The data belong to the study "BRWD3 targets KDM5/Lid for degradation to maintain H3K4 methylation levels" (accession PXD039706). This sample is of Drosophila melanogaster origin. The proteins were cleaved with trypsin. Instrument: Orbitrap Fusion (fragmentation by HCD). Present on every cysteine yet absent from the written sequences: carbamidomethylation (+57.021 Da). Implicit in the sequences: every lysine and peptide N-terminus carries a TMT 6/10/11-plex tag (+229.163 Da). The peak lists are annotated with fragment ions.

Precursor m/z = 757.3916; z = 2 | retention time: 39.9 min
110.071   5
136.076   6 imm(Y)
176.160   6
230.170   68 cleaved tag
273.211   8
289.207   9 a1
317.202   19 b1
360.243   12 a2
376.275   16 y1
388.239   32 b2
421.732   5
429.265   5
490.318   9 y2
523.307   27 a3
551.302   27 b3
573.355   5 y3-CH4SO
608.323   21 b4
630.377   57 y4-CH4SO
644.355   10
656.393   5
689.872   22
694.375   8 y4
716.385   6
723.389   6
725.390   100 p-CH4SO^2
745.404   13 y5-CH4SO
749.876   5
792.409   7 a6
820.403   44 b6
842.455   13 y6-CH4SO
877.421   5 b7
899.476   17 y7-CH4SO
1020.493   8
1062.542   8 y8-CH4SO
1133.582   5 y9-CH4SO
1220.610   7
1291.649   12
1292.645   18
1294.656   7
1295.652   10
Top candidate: SAYGPN(deam)GM(ox)NK
How sure: very high
Mods: deamidation on N6 and oxidation on M8 | Calculated monoisotopic mass: 1512.7648 Da | Mass error: +2.5 ppm | Cleavages seen: 8 of 9 | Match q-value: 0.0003 | Protein: T-complex protein 1 subunit theta (CCT8, Q7K3J0) | Residues: 45-54 | Neutral mass: 1512.769 Da | Residues whose order the peaks leave open: P5-N6